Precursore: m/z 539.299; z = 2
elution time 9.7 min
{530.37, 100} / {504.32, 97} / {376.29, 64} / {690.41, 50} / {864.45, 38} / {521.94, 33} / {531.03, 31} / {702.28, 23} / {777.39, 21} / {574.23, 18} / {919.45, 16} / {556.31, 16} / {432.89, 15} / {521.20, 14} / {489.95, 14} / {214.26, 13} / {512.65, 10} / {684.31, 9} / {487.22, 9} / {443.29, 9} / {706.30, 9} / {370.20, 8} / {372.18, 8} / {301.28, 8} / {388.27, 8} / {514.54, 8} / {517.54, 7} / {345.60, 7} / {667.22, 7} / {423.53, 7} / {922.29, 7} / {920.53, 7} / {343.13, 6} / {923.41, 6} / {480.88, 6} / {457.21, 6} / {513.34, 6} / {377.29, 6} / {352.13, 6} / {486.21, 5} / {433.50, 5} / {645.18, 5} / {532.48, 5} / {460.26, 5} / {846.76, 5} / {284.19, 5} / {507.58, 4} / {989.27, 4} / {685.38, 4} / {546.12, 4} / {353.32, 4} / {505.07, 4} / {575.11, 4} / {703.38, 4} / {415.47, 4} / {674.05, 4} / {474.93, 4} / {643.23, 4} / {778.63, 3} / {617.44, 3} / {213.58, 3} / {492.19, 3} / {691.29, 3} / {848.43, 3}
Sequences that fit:
#1 VNSSWQK[+229.1629] - confident
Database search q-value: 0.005
Protein: Pyridoxal phosphate homeostasis protein (Plpbp, Q9Z2Y8)
Residues the ladder does not order: none
Ion assignments: 530.37 is parent-H2O++ | 504.32 is y2+ | 376.29 is y1+ | 690.41 is y3+ | 864.45 is y5+ | 702.28 is b6+ | 777.39 is y4+ | 574.23 is b5+ | 556.31 is b5-H2O+ | 432.89 is y5++ | 489.95 is y6++ | 214.26 is b2+ | 684.31 is b6-H2O+ | 487.22 is y2-NH3+ | 370.20 is b4-H2O+ | 301.28 is b3+ | 388.27 is b4+ | 377.29 is y1+ M+1 | 284.19 is b3-NH3+ | 575.11 is b5+ M+1 | 703.38 is b6+ M+1 | 691.29 is y3+ M+1

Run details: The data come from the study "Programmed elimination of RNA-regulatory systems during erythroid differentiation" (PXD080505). The study covers Homo sapiens and Mus musculus. The study asks how the CTLH (GID) ubiquitin ligase complex, directed by YPEL5, eliminates RNA-regulatory proteins during late erythropoiesis. These runs are the 12 basic reversed-phase fractions of one TMT-multiplexed proteomics experiment on sorted blood reticulocytes, apparently comparing mice deficient in UBE2H or MAEA (CTLH pathway components) with controls. Sample details: material: sorted blood reticulocytes; method: TMT multiplexed, SPS-MS3 with FAIMS; fraction: BPRP fraction 01. The protease used was trypsin. These are CID spectra. Fragment masses are of low resolution, good to about 0.5 m/z.